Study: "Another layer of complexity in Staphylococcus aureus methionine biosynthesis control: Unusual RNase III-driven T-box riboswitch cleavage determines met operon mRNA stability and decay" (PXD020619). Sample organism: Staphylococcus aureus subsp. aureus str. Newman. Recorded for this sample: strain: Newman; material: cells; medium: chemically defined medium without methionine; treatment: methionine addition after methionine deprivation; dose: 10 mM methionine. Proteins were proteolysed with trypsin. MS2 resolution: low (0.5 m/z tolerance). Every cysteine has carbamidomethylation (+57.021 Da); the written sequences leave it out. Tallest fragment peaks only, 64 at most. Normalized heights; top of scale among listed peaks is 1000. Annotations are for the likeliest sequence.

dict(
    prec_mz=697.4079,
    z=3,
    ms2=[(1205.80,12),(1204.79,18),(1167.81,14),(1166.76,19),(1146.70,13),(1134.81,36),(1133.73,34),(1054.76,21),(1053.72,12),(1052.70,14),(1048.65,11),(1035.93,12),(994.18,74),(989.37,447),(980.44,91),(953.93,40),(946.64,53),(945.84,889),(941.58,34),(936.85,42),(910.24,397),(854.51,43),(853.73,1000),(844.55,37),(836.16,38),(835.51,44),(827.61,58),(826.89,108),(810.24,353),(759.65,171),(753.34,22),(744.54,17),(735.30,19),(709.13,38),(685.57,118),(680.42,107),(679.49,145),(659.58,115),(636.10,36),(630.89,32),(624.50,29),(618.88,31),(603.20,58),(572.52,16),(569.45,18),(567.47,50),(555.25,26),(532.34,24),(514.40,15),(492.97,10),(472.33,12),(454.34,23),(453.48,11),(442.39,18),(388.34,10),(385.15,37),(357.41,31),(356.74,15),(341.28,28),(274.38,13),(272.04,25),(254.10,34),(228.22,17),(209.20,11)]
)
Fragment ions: 254.10 [b3-H2O], 272.04 [b3], 385.15 [b4], 454.34 [b5-H2O], 555.25 [b6-H2O], 567.47 [y10^2+], 603.20 [y11^2+], 630.89 [y18^3+], 659.58 [y12^2+], 709.13 [y13^2+], 753.34 [y6], 759.65 [y14^2+], 810.24 [y15^2+], 844.55 [y16-H2O^2+], 853.73 [y16^2+], 910.24 [y17^2+], 945.84 [y18^2+], 980.44 [y19-H2O^2+ or y19-NH3^2+], 989.37 [y19^2+], 1054.76 [b11], 1133.73 [y10]
Ranked matches: {"ISALSTTVLAPLGIYSDKIK": "99%"}
Modified residues: none
Calculated monoisotopic mass: 2089.2035 Da
Precursor error: -0.8 ppm
Explained intensity: 73%
Cleavages seen: 12 of 19
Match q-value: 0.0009
Taxon: Staphylococcus aureus
Order taken from the database: L12-I14, Y15-K20